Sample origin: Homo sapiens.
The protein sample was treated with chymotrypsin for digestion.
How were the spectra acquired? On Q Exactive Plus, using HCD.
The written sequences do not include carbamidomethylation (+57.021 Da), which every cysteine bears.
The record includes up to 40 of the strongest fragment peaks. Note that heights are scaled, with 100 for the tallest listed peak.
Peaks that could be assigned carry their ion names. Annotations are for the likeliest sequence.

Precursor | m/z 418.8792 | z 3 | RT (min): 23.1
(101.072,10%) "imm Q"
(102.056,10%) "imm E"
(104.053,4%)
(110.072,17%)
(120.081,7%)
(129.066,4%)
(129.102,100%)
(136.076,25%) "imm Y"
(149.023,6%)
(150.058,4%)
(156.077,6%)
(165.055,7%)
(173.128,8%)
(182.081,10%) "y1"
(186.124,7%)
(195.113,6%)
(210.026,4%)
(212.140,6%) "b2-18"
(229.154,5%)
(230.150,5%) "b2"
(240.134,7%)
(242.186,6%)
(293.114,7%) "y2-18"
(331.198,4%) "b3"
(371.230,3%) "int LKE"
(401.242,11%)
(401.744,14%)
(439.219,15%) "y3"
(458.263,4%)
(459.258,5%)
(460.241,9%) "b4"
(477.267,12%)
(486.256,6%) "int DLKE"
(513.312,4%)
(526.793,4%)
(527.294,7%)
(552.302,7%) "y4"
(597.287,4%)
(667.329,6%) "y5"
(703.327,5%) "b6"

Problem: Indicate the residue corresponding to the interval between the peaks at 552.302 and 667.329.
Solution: Taking the difference yields 115.027, in agreement with aspartate (D), residue mass 115.027.

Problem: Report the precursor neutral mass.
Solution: 1253.616 Da, which is the difference m/z − 1.00728 multiplied by 3.

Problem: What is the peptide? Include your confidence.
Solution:
#1 KTTEQDLKEY (confident)